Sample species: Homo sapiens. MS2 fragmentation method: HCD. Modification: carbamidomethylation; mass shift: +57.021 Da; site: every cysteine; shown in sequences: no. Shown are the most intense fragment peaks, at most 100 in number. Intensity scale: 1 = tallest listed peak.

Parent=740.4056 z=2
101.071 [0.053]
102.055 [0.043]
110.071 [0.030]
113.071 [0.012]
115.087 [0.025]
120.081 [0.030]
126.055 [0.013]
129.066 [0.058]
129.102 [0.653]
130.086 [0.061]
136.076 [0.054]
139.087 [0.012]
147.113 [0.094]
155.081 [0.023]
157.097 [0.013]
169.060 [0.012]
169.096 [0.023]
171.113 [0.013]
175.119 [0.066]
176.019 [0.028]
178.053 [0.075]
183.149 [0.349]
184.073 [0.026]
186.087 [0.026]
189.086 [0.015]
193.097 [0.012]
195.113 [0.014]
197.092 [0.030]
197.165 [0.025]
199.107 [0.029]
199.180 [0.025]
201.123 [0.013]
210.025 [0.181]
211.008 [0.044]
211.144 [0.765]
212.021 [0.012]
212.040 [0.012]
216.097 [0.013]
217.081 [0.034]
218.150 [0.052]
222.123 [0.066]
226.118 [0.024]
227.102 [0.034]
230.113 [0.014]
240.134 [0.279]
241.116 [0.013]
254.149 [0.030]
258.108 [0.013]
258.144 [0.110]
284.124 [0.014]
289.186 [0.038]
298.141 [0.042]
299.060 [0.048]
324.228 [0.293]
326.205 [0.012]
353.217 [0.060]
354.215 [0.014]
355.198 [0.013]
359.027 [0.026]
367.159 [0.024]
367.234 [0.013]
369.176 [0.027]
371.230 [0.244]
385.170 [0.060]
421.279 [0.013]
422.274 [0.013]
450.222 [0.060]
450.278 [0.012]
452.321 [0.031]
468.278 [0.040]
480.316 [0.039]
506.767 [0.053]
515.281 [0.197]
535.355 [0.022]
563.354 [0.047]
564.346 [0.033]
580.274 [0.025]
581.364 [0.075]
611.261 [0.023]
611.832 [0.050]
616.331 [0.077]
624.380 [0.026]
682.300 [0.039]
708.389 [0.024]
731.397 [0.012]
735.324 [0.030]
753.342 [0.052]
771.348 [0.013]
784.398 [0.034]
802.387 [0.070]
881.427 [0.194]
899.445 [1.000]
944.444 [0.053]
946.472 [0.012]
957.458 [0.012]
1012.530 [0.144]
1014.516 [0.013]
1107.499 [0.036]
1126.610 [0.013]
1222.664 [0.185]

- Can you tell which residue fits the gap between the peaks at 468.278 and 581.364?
  The gap equals 113.086 and corresponds to leucine or isoleucine (L/I), which has a residue mass of 113.084.

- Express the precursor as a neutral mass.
  (m/z − 1.00728) × 2 = 1478.797 Da.

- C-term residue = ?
  Lysine (K).

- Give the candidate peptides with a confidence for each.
  EKPLLPGQ[Deamidated]TPEAAK
P(correct): 0.99

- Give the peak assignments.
  y9 = 899.445, internal-PL = 211.144, y1-H2O = 129.102, internal-PL-CO = 183.149, internal-PLL = 324.228, b2-H2O = 240.134, y5 = 515.281, y9-H2O = 881.427, y12 = 1222.664, y10 = 1012.530, b2 = 258.144, y1 = 147.113, y6 = 616.331, b5 = 581.364, y8 = 802.387, y1-NH3 = 130.086, y9^2+ = 450.222, internal-PGQ[Deamidated]T = 385.170, y10^2+ = 506.767, y2 = 218.150, y12^2+ = 611.832, b5-H2O = 563.354, a1 = 102.055, internal-PEA = 298.141, b4 = 468.278, y3 = 289.186, internal-PE = 227.102, internal-KPLL = 452.321, internal-TP = 199.107, internal-PEAA = 369.176, internal-PGQ[Deamidated]TPE = 611.261, internal-PG = 155.081, internal-PGQ[Deamidated] = 284.124, b2-NH3 = 241.116, b3 = 355.198, internal-PLLP = 421.279, internal-TP-CO = 171.113, y2-NH3 = 201.123, prec-H2O^2+ = 731.397

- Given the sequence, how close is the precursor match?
  Computed m/z 740.4063, giving -1.0 ppm error.